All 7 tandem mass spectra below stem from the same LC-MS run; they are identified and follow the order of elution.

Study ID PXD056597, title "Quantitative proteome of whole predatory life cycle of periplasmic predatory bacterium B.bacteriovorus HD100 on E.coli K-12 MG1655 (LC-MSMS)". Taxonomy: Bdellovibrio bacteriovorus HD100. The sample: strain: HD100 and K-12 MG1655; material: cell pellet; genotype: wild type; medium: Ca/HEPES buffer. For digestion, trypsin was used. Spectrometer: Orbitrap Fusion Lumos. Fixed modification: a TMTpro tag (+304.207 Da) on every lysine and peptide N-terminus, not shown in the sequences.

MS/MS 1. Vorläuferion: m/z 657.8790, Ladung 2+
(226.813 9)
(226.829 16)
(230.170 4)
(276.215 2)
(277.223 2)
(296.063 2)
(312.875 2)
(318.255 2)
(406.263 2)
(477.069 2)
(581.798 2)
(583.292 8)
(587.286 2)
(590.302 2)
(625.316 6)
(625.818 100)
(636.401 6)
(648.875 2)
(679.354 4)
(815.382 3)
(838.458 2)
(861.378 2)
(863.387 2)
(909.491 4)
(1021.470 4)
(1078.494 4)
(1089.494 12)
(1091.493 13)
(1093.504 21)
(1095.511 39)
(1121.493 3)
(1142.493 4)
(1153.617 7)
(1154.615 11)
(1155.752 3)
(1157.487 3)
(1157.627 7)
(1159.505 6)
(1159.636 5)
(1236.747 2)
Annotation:
  636.401 y3+
  838.458 y5+
  909.491 y6+
  406.263 b1+
  679.354 b4+
  648.875 precursor-H2O++
Match: TASDGQK (confidence 0.90)
Species: Bdellovibrio bacteriovorus; Observed mass: 1313.743 Da

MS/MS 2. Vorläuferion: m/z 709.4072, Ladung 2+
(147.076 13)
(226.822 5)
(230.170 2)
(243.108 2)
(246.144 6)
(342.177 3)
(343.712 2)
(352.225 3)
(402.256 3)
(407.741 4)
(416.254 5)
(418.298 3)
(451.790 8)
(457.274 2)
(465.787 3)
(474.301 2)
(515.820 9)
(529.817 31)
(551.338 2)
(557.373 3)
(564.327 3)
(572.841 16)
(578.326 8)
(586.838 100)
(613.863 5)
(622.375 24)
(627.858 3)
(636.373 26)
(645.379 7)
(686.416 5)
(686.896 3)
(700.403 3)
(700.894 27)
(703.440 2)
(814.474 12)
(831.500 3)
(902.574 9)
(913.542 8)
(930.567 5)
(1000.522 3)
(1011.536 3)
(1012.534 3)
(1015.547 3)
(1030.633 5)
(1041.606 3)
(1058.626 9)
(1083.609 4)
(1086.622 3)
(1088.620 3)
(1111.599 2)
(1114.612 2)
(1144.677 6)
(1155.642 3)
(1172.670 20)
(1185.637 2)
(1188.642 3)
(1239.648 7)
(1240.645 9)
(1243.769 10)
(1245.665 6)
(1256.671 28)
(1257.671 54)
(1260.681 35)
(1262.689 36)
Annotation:
  147.076 y1+
  246.144 y2+
  1000.522 y8+
  418.298 b1+
  703.440 b3+
  831.500 b4+
  416.254 b4++
  930.567 b5+
  465.787 b5++
  1058.626 b6+
  529.817 b6++
  1172.670 b7+
  586.838 b7++
  636.373 b8++
  342.177 y3-H2O+
  557.373 b2-NH3+
  686.416 b3-NH3+
  814.474 b4-NH3+
  407.741 b4-NH3++
  913.542 b5-NH3+
  457.274 b5-NH3++
  1041.606 b6-NH3+
  1155.642 b7-NH3+
  578.326 b7-NH3++
  627.858 b8-NH3++
  902.574 a5+
  1030.633 a6+
  1144.677 a7+
  700.403 precursor-H2O++
  700.894 precursor-NH3++
  243.108 int(QN)
Match: LREQVQNVQ (confidence 0.99)
Species: Bdellovibrio bacteriovorus; Observed mass: 1416.800 Da

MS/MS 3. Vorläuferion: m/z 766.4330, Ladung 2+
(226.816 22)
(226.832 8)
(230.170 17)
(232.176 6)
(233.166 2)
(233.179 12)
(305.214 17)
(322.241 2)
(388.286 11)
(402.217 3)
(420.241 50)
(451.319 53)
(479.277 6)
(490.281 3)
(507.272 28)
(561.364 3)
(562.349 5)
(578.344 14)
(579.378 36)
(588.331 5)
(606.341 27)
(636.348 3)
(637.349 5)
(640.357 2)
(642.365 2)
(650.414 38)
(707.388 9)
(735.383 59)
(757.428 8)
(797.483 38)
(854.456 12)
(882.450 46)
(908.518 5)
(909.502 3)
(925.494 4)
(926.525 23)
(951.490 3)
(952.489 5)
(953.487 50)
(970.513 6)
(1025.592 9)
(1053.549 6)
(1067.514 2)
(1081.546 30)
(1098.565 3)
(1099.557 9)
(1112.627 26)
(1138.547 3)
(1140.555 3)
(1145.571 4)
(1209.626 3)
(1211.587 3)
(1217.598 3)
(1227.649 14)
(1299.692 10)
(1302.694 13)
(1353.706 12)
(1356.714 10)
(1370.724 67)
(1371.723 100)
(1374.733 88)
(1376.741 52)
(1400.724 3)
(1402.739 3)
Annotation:
  451.319 y1+
  579.378 y2+
  650.414 y3+
  797.483 y4+
  926.525 y5+
  1025.592 y6+
  1112.627 y7+
  420.241 b1+
  507.272 b2+
  606.341 b3+
  735.383 b4+
  882.450 b5+
  953.487 b6+
  1081.546 b7+
  561.364 y2-H2O+
  562.349 y2-NH3+
  908.518 y5-H2O+
  909.502 y5-NH3+
  588.331 b3-H2O+
  479.277 a2+
  578.344 a3+
  707.388 a4+
  854.456 a5+
  925.494 a6+
  1053.549 a7+
  757.428 precursor-H2O++
  305.214 whole tag
Match: DSVEFAQK (confidence 0.99)
Species: Bdellovibrio bacteriovorus; Observed mass: 1530.851 Da

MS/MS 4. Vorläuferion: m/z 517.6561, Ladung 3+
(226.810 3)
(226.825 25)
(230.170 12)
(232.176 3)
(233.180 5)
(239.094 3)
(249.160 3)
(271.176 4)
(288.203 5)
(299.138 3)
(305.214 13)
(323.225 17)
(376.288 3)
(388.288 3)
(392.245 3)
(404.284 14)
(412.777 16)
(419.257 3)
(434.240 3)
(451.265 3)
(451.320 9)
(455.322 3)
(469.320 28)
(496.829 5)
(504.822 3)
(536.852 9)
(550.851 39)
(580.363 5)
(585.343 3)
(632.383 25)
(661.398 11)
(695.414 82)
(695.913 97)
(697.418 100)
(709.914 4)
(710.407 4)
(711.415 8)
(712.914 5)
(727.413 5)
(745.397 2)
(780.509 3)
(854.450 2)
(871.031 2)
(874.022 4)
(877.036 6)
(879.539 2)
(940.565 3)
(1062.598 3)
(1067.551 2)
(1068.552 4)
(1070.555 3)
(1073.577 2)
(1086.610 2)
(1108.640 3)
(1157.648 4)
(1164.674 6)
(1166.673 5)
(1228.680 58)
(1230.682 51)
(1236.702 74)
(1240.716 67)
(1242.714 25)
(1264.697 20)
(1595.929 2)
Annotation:
  288.203 y2+
  451.265 y3+
  727.413 y5+
  580.363 y6++
  392.245 b1+
  412.777 b2++
  469.320 b3++
  550.851 b4++
  632.383 b5++
  271.176 y2-NH3+
  434.240 y3-NH3+
  305.214 whole tag
Match: SKLYYLR (confidence 0.90)
Species: Bdellovibrio bacteriovorus; Observed mass: 1549.946 Da

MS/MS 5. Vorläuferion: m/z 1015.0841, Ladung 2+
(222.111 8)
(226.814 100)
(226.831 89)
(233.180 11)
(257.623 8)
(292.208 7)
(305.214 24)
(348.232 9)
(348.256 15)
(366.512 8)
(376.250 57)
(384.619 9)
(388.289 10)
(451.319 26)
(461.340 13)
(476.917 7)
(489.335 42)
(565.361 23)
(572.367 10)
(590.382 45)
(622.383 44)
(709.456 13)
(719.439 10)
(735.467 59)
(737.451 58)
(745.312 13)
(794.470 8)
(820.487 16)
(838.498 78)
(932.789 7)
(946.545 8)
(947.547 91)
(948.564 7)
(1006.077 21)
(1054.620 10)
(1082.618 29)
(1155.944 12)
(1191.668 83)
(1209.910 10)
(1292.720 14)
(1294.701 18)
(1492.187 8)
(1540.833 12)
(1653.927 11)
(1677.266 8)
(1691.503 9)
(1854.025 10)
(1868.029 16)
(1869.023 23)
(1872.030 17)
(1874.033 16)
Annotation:
  451.319 y1+
  565.361 y2+
  622.383 y3+
  735.467 y4+
  947.547 y6+
  1191.668 y8+
  1292.720 y9+
  1540.833 y11+
  1653.927 y12+
  376.250 b1+
  489.335 b2+
  590.382 b3+
  737.451 b4+
  838.498 b5+
  1082.618 b7+
  1294.701 b9+
  572.367 b3-H2O+
  719.439 b4-H2O+
  820.487 b5-H2O+
  348.256 a1+
  461.340 a2+
  709.456 a4+
  1054.620 a7+
  1006.077 precursor-H2O++
  305.214 whole tag
Match: ALTFTPFPDLGNK (confidence 0.99)
Species: Bdellovibrio bacteriovorus; Observed mass: 2028.154 Da

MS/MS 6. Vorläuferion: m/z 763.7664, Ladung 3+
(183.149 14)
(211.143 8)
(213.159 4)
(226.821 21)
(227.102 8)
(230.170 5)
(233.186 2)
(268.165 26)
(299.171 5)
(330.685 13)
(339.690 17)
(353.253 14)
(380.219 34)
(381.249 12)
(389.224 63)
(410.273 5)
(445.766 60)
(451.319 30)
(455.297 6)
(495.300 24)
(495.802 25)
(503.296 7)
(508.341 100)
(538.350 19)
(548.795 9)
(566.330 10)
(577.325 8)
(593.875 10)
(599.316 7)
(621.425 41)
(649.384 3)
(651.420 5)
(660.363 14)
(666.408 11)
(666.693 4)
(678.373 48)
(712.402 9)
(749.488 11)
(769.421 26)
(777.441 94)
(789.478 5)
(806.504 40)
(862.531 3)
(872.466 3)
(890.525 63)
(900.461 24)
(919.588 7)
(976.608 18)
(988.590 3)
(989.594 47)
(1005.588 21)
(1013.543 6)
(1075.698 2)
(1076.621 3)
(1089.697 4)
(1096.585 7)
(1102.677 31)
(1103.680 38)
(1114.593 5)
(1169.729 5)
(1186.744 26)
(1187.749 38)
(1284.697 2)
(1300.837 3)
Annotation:
  451.319 y1+
  538.350 y2+
  666.408 y3+
  1005.588 y6+
  503.296 y6++
  1076.621 y7+
  599.316 b2+
  712.402 b3+
  769.421 b4+
  900.461 b5+
  1013.543 b6+
  1114.593 b7+
  1284.697 b9+
  649.384 y3-NH3+
  381.249 y4-H2O++
  890.525 y5-H2O+
  445.766 y5-H2O++
  1096.585 b7-H2O+
  872.466 a5+
  268.165 int(VAP)
Match: MYLGMLTVAPELQSK (confidence 0.99)
Species: Bdellovibrio bacteriovorus; Observed mass: 2288.277 Da
Probable second peptide in the scan: GTNTVIVLPIGIGQLGK [z=3] - y2+ 508.341, b3+ 577.325, y3+ 621.425, b4+ 678.373, b5+ 777.441, y5+ 806.504, y6+ 919.588, y7+ 976.608, b7+ 989.594, y8+ 1089.697, b8+ 1102.677, y9+ 1186.744

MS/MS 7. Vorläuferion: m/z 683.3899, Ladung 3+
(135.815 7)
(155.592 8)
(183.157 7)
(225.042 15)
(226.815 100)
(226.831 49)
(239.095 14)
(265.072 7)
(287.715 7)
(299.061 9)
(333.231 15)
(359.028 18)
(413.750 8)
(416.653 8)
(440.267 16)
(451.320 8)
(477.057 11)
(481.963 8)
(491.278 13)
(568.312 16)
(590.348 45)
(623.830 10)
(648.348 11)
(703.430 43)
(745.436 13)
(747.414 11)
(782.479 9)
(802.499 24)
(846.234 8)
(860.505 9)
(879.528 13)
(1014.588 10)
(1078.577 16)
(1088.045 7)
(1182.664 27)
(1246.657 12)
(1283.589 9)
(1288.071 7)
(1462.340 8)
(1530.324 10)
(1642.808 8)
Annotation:
  648.348 y5+
  747.414 y6+
  860.505 y7+
  1078.577 y9+
  1246.657 y11+
  623.830 y11++
  491.278 b2+
  590.348 b3+
  703.430 b4+
  802.499 b5+
  1182.664 y11-CH4SO+
Match: ADVIVPAAM(+15.99)LVQTIMR (confidence 0.99)
Species: Bdellovibrio bacteriovorus; Observed mass: 2047.148 Da